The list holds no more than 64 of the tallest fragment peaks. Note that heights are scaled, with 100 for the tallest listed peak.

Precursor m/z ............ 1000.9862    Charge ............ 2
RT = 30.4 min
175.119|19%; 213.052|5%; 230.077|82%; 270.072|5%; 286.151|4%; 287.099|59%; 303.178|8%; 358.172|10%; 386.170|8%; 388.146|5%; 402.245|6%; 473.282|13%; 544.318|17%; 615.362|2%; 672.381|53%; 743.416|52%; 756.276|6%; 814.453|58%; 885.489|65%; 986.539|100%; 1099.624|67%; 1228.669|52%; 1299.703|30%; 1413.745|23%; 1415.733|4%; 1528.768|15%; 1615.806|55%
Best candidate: NDGVSDNAELTAAAGAAAVQR [99%]
PTMs: none
Formula: C80H133N27O33
From protein: Uncharacterized protein (LMXM_34_4710, E9B700)
Protein positions: 639-659
Species: Leishmania mexicana
Stretches of unproven order: N1-D2
Assigned peaks: 175.119 [y1]; 213.052 [b2-NH3]; 230.077 [b2]; 270.072 [b3-NH3]; 286.151 [y2-NH3]; 287.099 [b3]; 303.178 [y2]; 358.172 [a4]; 386.170 [b4]; 388.146 [int SDNA]; 402.245 [y3]; 473.282 [y4]; 544.318 [y5]; 615.362 [y6]; 672.381 [y7]; 743.416 [y8]; 756.276 [b8-NH3]; 814.453 [y9]; 885.489 [y10]; 986.539 [y11]; 1099.624 [y12]; 1228.669 [y13]; 1299.703 [y14]; 1413.745 [y15]; 1528.768 [y16]; 1615.806 [y17]

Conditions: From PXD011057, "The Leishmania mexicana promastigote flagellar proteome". The sample derives from Leishmania mexicana MHOM/GT/2001/U1103. Sample details: run type: fraction series; time: promastigote stage; material: deflagellated cell bodies; extract: detergent-soluble (1% octylglucoside supernatant); fraction: gel slice 3. The sample was digested using trypsin. The mass spectrometer was Q Exactive.